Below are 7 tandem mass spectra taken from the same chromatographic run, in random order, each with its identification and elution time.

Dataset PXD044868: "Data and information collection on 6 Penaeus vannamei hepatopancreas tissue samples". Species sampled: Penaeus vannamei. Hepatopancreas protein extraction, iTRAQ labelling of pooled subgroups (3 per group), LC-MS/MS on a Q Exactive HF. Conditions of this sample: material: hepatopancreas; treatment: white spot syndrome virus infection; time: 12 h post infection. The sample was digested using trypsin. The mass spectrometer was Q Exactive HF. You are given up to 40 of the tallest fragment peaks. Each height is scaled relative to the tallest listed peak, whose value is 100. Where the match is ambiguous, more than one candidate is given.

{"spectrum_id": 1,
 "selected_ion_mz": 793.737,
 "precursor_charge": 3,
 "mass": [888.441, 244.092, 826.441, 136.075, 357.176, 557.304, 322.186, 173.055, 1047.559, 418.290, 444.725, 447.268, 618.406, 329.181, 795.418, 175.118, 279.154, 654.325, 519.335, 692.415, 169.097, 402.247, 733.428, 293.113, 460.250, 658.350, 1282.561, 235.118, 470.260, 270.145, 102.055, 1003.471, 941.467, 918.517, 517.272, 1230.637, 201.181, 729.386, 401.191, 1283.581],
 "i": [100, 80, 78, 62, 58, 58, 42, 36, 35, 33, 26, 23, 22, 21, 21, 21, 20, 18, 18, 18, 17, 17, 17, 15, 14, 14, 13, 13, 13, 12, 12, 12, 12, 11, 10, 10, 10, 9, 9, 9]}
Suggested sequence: (+304.21)-LTVN(+0.98)GQEYEVDPATPPSTR
Reliability: 98%
Assigned peaks:
102.055	imm E
136.075	imm Y
169.097	PA internal
173.055	N(+0.98)G internal
175.118	y1
270.145	PAT internal
279.154	y5²⁺
293.113	EY internal
418.290	b1
460.250	y4
519.335	b2
557.304	y5
618.406	b3
658.350	y6
729.386	y7
733.428	b4
826.441	y8
918.517	b6
941.467	y9
1047.559	b7
RT (min): 38.3

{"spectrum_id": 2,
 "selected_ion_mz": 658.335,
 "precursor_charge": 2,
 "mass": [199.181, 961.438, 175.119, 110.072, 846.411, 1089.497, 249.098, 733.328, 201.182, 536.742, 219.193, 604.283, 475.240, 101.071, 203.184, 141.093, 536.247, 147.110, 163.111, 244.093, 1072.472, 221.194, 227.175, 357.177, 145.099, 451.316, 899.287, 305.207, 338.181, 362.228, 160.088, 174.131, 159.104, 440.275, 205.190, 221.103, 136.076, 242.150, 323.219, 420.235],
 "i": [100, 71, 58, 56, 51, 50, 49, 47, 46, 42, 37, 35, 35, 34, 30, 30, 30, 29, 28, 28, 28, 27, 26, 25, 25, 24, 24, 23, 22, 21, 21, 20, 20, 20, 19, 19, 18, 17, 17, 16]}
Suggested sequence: ILQDIEEHYR
Reliability: 99%
Assigned peaks:
101.071	imm Q
110.072	imm H
136.076	imm Y
175.119	y1
199.181	a2
227.175	b2
242.150	LQ internal
244.093	QD internal
338.181	y2
357.177	LQD internal
475.240	y3
536.247	y8-H2O²⁺
536.742	y8-NH3²⁺
604.283	y4
733.328	y5
846.411	y6
961.438	y7
1072.472	y8-NH3
1089.497	y8
RT (min): 30.1

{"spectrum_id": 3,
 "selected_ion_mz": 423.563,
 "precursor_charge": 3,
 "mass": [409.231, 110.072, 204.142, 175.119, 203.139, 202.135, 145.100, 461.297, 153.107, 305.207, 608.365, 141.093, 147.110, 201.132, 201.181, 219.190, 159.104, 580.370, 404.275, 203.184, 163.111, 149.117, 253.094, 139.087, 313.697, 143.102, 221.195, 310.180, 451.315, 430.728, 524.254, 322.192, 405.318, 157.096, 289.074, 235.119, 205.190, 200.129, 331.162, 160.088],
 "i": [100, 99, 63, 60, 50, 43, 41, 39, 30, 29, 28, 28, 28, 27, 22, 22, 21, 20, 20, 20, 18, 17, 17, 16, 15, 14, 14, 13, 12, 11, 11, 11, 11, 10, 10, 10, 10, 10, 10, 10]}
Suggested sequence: (+304.21)-VGFHDPHR
Reliability: 99%
Assigned peaks:
110.072	imm H
175.119	y1
331.162	y5²⁺
404.275	b1
409.231	y3
430.728	b5²⁺
461.297	b2
524.254	y4
580.370	a3
608.365	b3
RT (min): 18.5

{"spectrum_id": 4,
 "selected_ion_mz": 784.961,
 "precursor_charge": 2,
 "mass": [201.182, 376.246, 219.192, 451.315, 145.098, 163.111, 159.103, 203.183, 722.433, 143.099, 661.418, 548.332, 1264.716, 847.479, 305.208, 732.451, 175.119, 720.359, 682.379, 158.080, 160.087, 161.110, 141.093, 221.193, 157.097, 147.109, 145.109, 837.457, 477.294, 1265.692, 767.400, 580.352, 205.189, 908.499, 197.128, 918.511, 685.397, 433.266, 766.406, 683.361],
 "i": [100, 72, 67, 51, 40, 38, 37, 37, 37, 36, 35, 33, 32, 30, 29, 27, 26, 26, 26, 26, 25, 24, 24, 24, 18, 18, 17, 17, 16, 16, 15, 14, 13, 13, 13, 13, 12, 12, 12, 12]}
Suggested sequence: (+304.21)-ATALAN(+0.98)AAEK(+304.21)
Reliability: 99%
Assigned peaks:
305.208	intact tag
376.246	b1
451.315	y1
477.294	b2
548.332	b3
580.352	y2
661.418	b4
722.433	y4
732.451	b5
837.457	y5
847.479	b6
908.499	y6
918.511	b7
RT (min): 26.9

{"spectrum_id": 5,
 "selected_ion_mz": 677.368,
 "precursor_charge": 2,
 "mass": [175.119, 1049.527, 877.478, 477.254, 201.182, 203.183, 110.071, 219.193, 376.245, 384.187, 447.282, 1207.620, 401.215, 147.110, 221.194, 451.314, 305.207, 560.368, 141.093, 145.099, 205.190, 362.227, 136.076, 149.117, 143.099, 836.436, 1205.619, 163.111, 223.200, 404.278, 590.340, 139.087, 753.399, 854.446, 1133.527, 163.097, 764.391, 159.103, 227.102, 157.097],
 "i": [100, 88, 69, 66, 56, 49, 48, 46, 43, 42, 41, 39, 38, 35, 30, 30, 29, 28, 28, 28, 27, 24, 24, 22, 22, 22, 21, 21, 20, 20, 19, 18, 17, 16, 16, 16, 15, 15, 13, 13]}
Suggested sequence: (+304.21)-GDLYTVPER
Reliability: 99%
Assigned peaks:
136.076	imm Y
175.119	y1
305.207	intact tag
362.227	b1
384.187	y3-NH3
401.215	y3
477.254	b2
590.340	b3
753.399	b4
764.391	y6
836.436	b5-H2O
854.446	b5
877.478	y7
RT (min): 31.4

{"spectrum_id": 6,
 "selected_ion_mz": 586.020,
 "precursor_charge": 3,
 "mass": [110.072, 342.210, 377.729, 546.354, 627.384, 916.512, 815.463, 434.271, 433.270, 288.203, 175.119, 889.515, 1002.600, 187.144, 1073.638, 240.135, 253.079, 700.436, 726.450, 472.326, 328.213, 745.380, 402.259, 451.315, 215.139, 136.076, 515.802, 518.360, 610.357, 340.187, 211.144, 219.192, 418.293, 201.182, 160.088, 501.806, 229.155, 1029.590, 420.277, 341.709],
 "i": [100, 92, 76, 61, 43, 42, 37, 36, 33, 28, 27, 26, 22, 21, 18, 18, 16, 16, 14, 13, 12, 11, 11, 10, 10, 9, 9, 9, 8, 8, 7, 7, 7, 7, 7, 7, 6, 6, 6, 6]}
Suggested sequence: (+304.21)-GALHALYVPLEIR
Reliability: 99%
Assigned peaks:
110.072	imm H
136.076	imm Y
175.119	y1
211.144	PL internal
288.203	y2
340.187	PLE internal
342.210	b4²⁺
377.729	b5²⁺
433.270	b2
434.271	b6²⁺
501.806	y8²⁺
515.802	b7²⁺
518.360	a3
546.354	b3
610.357	y5-NH3
627.384	y5
726.450	y6
889.515	y7
1002.600	y8
1073.638	y9
RT (min): 48.6

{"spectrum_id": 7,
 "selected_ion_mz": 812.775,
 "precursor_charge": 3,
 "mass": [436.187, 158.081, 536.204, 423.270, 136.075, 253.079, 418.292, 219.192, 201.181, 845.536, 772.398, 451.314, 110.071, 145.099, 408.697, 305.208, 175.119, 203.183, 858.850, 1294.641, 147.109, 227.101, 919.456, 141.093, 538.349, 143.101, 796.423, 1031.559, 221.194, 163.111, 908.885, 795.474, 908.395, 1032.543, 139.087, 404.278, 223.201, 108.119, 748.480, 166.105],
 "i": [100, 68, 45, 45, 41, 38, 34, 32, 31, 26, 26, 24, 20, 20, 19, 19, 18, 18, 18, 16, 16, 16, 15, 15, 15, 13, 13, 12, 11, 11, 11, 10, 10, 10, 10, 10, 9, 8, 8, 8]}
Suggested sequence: (+304.21)-IAGEDEIFDPEAPPISK(+304.21)
Reliability: 99%
Assigned peaks:
305.208	intact tag
418.292	b1
423.270	y5²⁺
451.314	y1
538.349	y2
748.480	y4
772.398	b5-H2O
845.536	y5
919.456	b6
1032.543	b7
1294.641	b9
RT (min): 47.4